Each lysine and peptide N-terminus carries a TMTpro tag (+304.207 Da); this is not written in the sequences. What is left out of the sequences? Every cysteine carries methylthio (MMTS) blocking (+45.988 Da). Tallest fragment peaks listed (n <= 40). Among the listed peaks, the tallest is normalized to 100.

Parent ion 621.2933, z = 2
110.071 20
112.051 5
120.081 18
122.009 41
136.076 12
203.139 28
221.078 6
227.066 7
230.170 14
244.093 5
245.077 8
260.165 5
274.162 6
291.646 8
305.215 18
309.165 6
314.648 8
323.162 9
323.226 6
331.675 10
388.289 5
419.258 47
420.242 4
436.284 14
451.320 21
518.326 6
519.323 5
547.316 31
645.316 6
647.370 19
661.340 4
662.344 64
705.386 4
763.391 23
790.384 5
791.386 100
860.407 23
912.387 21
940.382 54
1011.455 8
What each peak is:
203.139 → y2
227.066 → int(DE-H2O)
244.093 → int(QD)
245.077 → int(DE)
305.215 → cleaved tag
419.258 → b1
519.323 → a2
547.316 → b2
645.316 → b3-NH3
662.344 → b3
763.391 → a4
791.386 → b4
912.387 → a5
940.382 → b5
Best match: NQDECVIA
Conf.: near certain
Competing matches: none
Calculated mass: 1240.5752 Da
Error: -2.6 ppm
Source protein: Ubiquitin-associated protein 2-like (UBAP2L, Q14157)
Protein positions: 64-71
Protein's organism: Homo sapiens
Observed mass: 1240.572 Da
Residues whose order the peaks leave open: I7-A8

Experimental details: Source species: Homo sapiens. Recorded for this sample: strain: LNCaP; material: nuclear lysate. For digestion, trypsin was used. Setup: Orbitrap Exploris 480, HCD.